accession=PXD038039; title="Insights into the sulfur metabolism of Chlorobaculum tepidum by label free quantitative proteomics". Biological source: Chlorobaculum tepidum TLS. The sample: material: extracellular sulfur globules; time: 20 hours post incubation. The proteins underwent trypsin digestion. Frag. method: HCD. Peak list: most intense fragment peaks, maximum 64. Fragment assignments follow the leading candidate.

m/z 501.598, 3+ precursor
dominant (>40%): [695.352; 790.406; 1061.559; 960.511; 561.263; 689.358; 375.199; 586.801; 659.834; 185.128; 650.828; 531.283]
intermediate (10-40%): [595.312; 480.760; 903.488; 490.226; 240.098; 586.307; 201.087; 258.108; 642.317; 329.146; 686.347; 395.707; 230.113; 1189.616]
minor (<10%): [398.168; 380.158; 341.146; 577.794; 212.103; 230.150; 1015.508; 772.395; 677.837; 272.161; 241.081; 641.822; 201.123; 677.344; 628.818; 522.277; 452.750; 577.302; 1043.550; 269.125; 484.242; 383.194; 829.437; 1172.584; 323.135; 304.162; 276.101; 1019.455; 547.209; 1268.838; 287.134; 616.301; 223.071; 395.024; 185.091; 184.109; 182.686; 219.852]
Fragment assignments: y2 +ER at 304.162; y3 +A at 375.199; y4 +D at 490.226; y5 +A at 561.263; y6 +K at 689.358; y7 +T at 790.406; y7++ at 395.707; y8 +L at 903.488; y9 +G at 960.511; y9++ at 480.760; y10 +T at 1061.559; y10++ at 531.283; y11 +Q at 1189.616; y11++ at 595.312; y12++ +E at 659.834; y13++ +A at 695.352; b2 +IA at 185.128; y2-NH3 at 287.134; y7-H2O at 772.395; y10-H2O at 1043.550; y10-H2O++ at 522.277; y11-NH3 at 1172.584; y11-H2O++ at 586.307; y11-NH3++ at 586.801; y12-H2O++ at 650.828; y13-H2O++ at 686.347; internal AE at 201.087; internal QT-H2O at 212.103; internal QT at 230.113; internal TK at 230.150; internal EQ-H2O at 240.098; internal EQ at 258.108; internal TGL at 272.161; internal AEQ at 329.146
Shortlist: {"IAEQTGLTKADAER": "confident, 99%"}
Modified residues: none
Chemical formula: C62H107N19O24
Matched intensity: 85%
From protein: DNA-binding protein HU-beta (hupB, Q8KG10)
Position in protein: 10-23
Organism: Chlorobaculum tepidum